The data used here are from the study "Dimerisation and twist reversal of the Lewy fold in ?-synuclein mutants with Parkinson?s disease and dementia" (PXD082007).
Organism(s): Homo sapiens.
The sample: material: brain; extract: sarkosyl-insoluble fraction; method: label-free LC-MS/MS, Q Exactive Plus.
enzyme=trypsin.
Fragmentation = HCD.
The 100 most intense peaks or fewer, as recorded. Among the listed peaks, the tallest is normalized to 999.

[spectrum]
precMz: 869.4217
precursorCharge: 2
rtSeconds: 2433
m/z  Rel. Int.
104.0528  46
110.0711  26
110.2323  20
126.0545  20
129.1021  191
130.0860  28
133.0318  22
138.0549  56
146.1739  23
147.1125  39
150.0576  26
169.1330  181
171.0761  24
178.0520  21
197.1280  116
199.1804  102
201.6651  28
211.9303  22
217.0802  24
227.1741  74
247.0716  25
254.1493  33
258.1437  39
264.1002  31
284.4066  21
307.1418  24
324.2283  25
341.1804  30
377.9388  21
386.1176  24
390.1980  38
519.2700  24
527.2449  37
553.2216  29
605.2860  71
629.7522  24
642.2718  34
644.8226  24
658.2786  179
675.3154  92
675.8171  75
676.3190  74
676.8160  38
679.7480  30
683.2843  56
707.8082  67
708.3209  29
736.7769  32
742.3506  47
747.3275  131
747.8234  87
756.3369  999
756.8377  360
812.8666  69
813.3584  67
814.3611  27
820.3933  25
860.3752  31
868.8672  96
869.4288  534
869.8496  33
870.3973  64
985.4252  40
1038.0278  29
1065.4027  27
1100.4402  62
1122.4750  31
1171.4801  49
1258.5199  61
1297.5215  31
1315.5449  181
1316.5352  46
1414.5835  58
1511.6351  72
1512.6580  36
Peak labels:
- 147.11: y1 +K
- 390.20: y3 +NE
- 605.29: y5 +SQ
- 742.35: y6 +H
- 985.43: y9 +DGA
- 1100.44: y10 +D
- 1171.48: y11 +A
- 1258.52: y12 +S
- 1315.54: y13 +G
- 658.28: y13++
- 707.81: y14++ +V
- 1511.64: y15 +P
- 756.34: y15++
- 812.87: y16++ +L
- 227.17: b2 +LL
- 324.23: b3 +P
- 129.10: y1-H2O
- 130.09: y1-NH3
- 258.14: y2-H2O
- 1297.52: y13-H2O
- 747.33: y15-H2O++
- 199.18: a2
- 169.13: internal PV-CO
- 197.13: internal PV
- 254.15: internal PVG
- 341.18: internal PVGS
- 527.24: internal PVGSAD
- 110.07: imm(H)
- 747.82: y15-H2O++ iso1
- 756.84: y15++ iso1
Best match: LLPVGSADDGAHSQNEK 99%
Mods: none; Calculated mass: 1736.8329 Da; Precursor error: -2.4 ppm; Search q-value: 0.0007; Protein: Cytosolic non-specific dipeptidase (CNDP2, Q96KP4); Position in protein: 434-450; Taxon: Homo sapiens; Peptide ends: one end was not made by the enzyme; Residues whose order the peaks leave open: D9-A11, S13-Q14, N15-E16